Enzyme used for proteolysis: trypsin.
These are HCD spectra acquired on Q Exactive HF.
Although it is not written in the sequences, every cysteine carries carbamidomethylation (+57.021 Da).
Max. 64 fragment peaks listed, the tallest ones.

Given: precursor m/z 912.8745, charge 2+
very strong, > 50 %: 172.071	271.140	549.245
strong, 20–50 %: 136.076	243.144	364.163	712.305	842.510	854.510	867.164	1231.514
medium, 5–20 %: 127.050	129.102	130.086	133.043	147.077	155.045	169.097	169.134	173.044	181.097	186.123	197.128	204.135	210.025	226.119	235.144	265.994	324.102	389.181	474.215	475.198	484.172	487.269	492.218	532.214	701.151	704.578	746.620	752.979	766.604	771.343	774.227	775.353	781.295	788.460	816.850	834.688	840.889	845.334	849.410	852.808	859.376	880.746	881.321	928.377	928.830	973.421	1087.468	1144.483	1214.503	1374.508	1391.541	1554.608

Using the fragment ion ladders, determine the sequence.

Neutral precursor mass: 1823.734 Da, from m/z 912.8745 at charge 2+.

y ions, from the C-terminus, starting at water plus a proton (19.018):
y2 204.135: +185.117 = a gap that could be G + K
y3 364.163: +160.028 = C(+57.02)
y4 492.218: +128.055 = Q
y5 549.245: +57.027 = G
y6 712.305: +163.060 = Y
y7 859.376: +147.071 = F
y8 973.421: +114.045 = N
y9 1087.468: +114.047 = N
y10 1144.483: +57.015 = G
y11 1231.514: +87.031 = S
y12 1391.541: +160.027 = C(+57.02)
y13 1554.608: +163.067 = Y
MH+ - last y ion: 270.13 = a gap that could be N + R

The b ions, taken from the N-terminus, build up from a proton (1.007):
b2 172.071: +171.064 = a gap that could be G + N
b3 271.140: +99.069 = V

Combined: [171.064 Da]VYCSGNNFYGQC[185.117 Da]. These steps give only the mass of each gap.

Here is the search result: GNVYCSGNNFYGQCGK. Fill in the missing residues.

- GN: calculated 171.064, observed 171.064
- GK: calculated 185.116, observed 185.117
Whole peptide: calculated 1823.736 Da, measured 1823.734.

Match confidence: secure, 99%
Annotation:
- 172.071: b2
- 549.245: y5
- 271.140: b3
- 364.163: y3
- 712.305: y6
- 136.076: imm. Y
- 1231.514: y11
- 243.144: a3
- 859.376: y7
- 1144.483: y10
- 1391.541: y12
- 155.045: b2-NH3
- 475.198: y4-NH3
- 1374.508: y12-NH3
- 973.421: y8
- 129.102: y1-H2O
- 204.135: y2
- 1554.608: y13
- 492.218: y4
- 1214.503: y11-NH3
- 532.214: y5-NH3
- 133.043: imm. C(cam)
- 186.123: y2-H2O
- 324.102: int. YC
- 1087.468: y9
- 474.215: y4-H2O
- 130.086: y1-NH3